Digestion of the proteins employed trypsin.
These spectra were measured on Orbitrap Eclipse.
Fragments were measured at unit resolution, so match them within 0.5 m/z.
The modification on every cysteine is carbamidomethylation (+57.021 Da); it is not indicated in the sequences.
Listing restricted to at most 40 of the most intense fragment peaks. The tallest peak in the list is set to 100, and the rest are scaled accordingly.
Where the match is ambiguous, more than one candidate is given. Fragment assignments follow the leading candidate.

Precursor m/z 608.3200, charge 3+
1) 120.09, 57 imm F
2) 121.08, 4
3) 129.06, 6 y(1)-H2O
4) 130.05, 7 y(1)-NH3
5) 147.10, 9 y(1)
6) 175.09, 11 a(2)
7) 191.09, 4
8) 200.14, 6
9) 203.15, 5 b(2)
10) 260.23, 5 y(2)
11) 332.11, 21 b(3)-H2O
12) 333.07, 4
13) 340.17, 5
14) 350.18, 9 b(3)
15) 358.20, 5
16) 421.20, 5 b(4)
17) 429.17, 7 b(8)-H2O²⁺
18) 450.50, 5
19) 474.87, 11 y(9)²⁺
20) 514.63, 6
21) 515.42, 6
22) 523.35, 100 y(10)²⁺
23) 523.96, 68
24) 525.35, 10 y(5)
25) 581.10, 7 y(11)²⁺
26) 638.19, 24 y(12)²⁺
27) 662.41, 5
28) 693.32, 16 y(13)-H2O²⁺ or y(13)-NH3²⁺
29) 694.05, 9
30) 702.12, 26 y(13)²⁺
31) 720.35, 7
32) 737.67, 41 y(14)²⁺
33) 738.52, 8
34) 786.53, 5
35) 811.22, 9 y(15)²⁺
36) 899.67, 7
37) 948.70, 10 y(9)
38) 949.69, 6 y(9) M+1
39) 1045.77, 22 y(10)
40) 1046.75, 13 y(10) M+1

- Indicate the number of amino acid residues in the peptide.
  Residue count: 17.

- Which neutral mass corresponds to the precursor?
  1821.938 Da [(m/z − 1.00728) × 3].

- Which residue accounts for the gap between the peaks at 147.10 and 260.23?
  The separation is 113.13, consistent with leucine or isoleucine (L/I) at residue mass 113.08.

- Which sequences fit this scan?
  DSFAQNDPPGRLPPALK (confidence 99%)

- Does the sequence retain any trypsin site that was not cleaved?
  1 missed, following R11.

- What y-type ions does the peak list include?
  y1, y2, y5, y9, y10, y11, y12, y13, y14 and y15.

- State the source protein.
  Uncharacterized protein (TGME49_258090, S8GBZ2), residues 128 to 144.

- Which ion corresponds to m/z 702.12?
  The peak at m/z 702.12 belongs to y(13)²⁺, i.e. the last 13 residues (QNDPPGRLPPALK), charge 2+.